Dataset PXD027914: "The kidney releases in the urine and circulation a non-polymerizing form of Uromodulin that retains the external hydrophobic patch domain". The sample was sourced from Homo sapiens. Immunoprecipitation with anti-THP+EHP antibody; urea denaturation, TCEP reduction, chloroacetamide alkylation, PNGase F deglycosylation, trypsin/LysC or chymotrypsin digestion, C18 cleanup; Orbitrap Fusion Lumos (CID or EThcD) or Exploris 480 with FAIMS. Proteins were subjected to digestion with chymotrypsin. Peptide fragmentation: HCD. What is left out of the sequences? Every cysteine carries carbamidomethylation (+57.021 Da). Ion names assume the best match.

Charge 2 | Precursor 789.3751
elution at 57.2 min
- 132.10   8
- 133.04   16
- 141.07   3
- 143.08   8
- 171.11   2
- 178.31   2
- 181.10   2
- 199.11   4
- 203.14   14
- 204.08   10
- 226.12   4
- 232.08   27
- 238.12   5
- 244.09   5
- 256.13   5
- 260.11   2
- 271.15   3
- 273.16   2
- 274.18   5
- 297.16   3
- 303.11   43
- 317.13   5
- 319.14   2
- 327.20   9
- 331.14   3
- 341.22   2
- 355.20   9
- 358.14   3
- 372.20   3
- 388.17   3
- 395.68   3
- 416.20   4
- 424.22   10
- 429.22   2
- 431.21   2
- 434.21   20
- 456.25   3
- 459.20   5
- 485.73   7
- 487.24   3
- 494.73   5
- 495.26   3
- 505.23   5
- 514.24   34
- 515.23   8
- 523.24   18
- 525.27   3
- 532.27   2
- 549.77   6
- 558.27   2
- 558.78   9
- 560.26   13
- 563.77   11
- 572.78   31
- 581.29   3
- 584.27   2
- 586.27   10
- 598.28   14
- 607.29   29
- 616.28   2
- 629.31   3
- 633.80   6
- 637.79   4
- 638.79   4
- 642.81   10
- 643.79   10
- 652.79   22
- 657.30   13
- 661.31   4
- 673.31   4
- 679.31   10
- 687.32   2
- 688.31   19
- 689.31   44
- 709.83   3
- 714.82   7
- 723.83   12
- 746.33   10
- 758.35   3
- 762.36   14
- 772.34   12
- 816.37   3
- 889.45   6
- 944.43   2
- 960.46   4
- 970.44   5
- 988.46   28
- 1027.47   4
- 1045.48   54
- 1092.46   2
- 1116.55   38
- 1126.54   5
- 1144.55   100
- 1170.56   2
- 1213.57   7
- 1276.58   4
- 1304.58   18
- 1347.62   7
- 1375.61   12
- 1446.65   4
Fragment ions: y1 132.10, immonium C(cam) 133.04, internal-AA 143.08, internal-TP-CO 171.11, internal-TP-H2O 181.10, internal-TP 199.11, y2 203.14, internal-CA-CO 204.08, internal-CA 232.08, internal-PTG-H2O 238.12, internal-PTG 256.13, internal-VC 260.11, b2 271.15, y3 274.18, internal-CAA 303.11, internal-GVC 317.13, internal-VCA 331.14, internal-PTGV 355.20, b3 372.20, internal-GVCA 388.17, b7++ 395.68, y4-H2O 416.20, b4 429.22, y4 434.21, b9-H2O++ 485.73, b9++ 494.73, b10-H2O++ 514.24, internal-PTGVC 515.23, b10++ 523.24, a5 532.27, b5 560.26, b11-H2O++ 563.77, b11++ 572.78, internal-PTGVCA 586.27, b12-H2O++ 643.79, b12++ 652.79, a6 661.31, b13-H2O++ 679.31, b13++ 688.31, b6 689.31, b14-H2O++ 714.82, b14++ 723.83, b7-H2O 772.34, y9 889.45, a9 960.46, b9-H2O 970.44, b9 988.46, b10-H2O 1027.47, b10 1045.48, a11 1116.55, b11-H2O 1126.54, b11 1144.55, a12 1276.58, b12 1304.58, a13 1347.62, b13 1375.61, b14 1446.65
Candidates: {"RNTGMETPTGVCAAL": "99%"}
Monoisotopic mass: 1576.7338 Da
Mass error: +1.2 ppm
Share of listed intensity explained: 77%
Bond coverage: 12 of 14
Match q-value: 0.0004
Protein match: Monocyte differentiation antigen CD14 (CD14, P08571)
Location: 230-244
Organism: Homo sapiens
Residues whose order the peaks leave open: R1-N2, P8-T9